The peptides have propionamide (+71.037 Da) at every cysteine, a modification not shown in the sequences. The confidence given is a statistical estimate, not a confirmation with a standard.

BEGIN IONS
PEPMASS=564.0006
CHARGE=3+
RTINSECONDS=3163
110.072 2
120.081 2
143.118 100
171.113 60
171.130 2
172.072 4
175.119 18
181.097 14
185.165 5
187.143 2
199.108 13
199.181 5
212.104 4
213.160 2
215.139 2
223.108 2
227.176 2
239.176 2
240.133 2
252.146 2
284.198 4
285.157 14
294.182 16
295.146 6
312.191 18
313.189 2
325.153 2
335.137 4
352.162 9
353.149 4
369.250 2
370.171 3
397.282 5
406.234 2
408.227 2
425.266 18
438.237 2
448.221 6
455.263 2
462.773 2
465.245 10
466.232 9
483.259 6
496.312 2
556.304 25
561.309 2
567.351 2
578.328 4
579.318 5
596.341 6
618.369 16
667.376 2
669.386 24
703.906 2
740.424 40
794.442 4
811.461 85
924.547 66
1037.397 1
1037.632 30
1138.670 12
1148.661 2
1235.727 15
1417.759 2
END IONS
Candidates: {"AVIGNPTLIAAIMLHR": "99%"}
PTMs: none; Elemental formula: C76H132N22O19S; Bonds covered: 12 of 15; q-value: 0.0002; Precursor neutral mass: 1688.980 Da
Peak assignments:
110.072: imm(H)
143.118: a2
171.113: b2
172.072: int(GN)
175.119: y1
181.097: int(PT-H2O)
185.165: int(VI-CO)
187.143: int(TL-CO)
199.108: int(PT)
199.181: int(LI-CO)
212.104: int(NP)
213.160: int(VI)
215.139: int(TL)
227.176: int(LI)
284.198: b3
285.157: int(IGN)
294.182: int(PTL-H2O)
312.191: int(PTL)
369.250: int(LIAA)
370.171: int(GNPT)
406.234: y7++
425.266: y3
438.237: b5-NH3
455.263: b5
462.773: y8++
496.312: int(PTLIA)
556.304: y4
567.351: int(PTLIAA)
618.369: y11++
669.386: y5
703.906: y13++
740.424: y6
794.442: y7-NH3
811.461: y7
924.547: y8
1037.632: y9
1138.670: y10
1235.727: y11

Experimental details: The digestion used trypsin. Acquisition instrument: Q Exactive.